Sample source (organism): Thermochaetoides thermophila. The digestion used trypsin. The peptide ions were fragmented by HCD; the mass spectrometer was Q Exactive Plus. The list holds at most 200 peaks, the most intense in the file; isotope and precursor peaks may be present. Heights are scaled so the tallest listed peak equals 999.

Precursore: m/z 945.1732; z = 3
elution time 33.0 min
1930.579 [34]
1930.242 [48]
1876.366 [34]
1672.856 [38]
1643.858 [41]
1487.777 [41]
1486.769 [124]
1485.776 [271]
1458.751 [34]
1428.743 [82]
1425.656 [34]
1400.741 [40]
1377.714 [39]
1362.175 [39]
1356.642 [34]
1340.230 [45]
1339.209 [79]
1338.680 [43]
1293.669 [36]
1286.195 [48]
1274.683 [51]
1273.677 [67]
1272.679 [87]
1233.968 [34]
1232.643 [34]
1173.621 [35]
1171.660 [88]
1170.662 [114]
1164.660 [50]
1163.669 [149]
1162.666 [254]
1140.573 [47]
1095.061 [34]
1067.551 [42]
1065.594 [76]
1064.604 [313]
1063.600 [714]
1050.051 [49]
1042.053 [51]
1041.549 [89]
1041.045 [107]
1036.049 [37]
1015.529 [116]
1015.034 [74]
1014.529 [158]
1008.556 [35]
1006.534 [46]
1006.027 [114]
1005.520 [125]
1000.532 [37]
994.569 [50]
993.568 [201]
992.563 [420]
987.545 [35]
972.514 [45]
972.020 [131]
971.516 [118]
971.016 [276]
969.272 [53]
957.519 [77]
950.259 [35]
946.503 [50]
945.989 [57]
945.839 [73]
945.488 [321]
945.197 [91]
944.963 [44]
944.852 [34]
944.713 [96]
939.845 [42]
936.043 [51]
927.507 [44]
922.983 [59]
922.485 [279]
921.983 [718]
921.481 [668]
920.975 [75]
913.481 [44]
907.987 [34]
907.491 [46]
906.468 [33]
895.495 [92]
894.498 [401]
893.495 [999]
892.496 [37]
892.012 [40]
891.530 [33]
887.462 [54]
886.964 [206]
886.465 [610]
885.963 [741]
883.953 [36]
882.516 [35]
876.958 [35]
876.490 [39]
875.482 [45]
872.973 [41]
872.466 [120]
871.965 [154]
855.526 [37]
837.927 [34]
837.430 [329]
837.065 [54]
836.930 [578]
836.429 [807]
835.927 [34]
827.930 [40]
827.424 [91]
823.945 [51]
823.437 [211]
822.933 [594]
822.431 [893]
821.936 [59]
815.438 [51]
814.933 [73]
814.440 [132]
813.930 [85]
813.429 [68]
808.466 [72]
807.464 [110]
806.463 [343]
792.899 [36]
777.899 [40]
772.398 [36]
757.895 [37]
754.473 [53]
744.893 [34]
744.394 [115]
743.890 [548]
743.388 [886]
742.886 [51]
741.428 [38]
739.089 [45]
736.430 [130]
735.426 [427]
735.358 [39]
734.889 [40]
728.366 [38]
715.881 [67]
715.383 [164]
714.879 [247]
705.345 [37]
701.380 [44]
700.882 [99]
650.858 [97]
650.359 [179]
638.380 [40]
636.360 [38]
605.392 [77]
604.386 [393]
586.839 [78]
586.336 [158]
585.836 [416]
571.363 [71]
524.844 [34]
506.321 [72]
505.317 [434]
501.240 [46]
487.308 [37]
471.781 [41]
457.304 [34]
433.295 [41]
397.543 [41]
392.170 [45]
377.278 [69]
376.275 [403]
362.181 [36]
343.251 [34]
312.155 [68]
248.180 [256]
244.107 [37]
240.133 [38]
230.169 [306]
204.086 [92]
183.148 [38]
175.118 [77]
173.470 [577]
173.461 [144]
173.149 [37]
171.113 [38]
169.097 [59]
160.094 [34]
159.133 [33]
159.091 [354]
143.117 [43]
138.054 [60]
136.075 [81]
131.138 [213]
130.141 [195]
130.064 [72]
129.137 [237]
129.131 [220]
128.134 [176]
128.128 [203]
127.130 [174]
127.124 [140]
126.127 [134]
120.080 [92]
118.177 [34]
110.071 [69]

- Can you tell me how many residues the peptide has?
  Its length is 22 residues.

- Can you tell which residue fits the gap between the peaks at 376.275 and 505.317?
  The two peaks differ by 129.042; this matches glutamate (E), residue mass 129.043.

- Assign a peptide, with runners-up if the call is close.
  [TMT6plex]-RAPTVTSLDEEGWVAVSAMVEK[TMT6plex]
Match probability: 99%
Close rivals: -

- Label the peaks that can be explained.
  376.28: y1, 505.32: y2, 604.39: y3, 735.43: y4, 806.46: y5, 893.50: y6, 992.56: y7, 1063.60: y8, 1162.67: y9, 1140.57: y19^2, 457.30: b2, 754.47: b5, 855.53: b6, 471.78: b7^2, 1170.66: b9, 585.84: b9^2, 650.36: b10^2, 1428.74: b11, 714.88: b11^2, 1485.78: b12, 743.39: b12^2, 836.43: b13^2, 885.96: b14^2, 921.48: b15^2, 971.02: b16^2, 1014.53: b17^2, 1050.05: b18^2, 487.31: y2-H2O, 875.48: y6-H2O, 638.38: b4-NH3, 827.42: b13-H2O^2, 876.96: b14-H2O^2, 1005.52: b17-H2O^2, 1041.05: b18-H2O^2, 143.12: internal-VA-CO, 169.10: internal-AP, 171.11: internal-VA, 244.11: internal-GW, 159.09: Imm-W, 230.17: whole tag, 126.13: tag reporter, 127.12: tag reporter, 127.13: tag reporter, 128.13: tag reporter, 128.13: tag reporter, 129.13: tag reporter, 129.14: tag reporter, 130.14: tag reporter, 131.14: tag reporter, 160.09: Imm-W+i, 377.28: y1+i, 506.32: y2+i, 586.34: b9^2+i, 586.84: b9^2+2i, 605.39: y3+i, 650.86: b10^2+i, 715.38: b11^2+i, 715.88: b11^2+2i, 736.43: y4+i, 743.89: b12^2+i, 744.39: b12^2+2i, 744.89: b12^2+3i, 807.46: y5+i, 808.47: y5+2i, 827.93: b13-H2O^2+i, 836.93: b13^2+i, 837.43: b13^2+2i, 837.93: b13^2+3i, 876.49: y6-H2O+i, 886.47: b14^2+i, 886.96: b14^2+2i, 887.46: b14^2+3i, 894.50: y6+i, 895.50: y6+2i, 921.98: b15^2+i, 922.49: b15^2+2i, 922.98: b15^2+3i, 971.52: b16^2+i, 972.02: b16^2+2i, 972.51: b16^2+3i, 993.57: y7+i, 994.57: y7+2i, 1006.03: b17-H2O^2+i, 1006.53: b17-H2O^2+2i, 1015.03: b17^2+i, 1015.53: b17^2+2i, 1041.55: b18-H2O^2+i, 1042.05: b18-H2O^2+2i, 1064.60: y8+i, 1163.67: y9+i, 1171.66: b9+i, 1486.77: b12+i, 1487.78: b12+2i

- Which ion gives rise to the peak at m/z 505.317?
  The signal at m/z 505.317 corresponds to y2, namely the last 2 residues (EK), charge 1+.

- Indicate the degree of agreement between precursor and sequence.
  The m/z calculates to 945.1772, so the error is -4.2 ppm.

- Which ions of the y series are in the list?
  y1, y2, y3, y4, y5, y6, y7, y8, y9 and y19.

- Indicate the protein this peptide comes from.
  ATP phosphoribosyltransferase (CTHT_0059680, G0SET9, Chaetomium thermophilum), residues 288 to 309.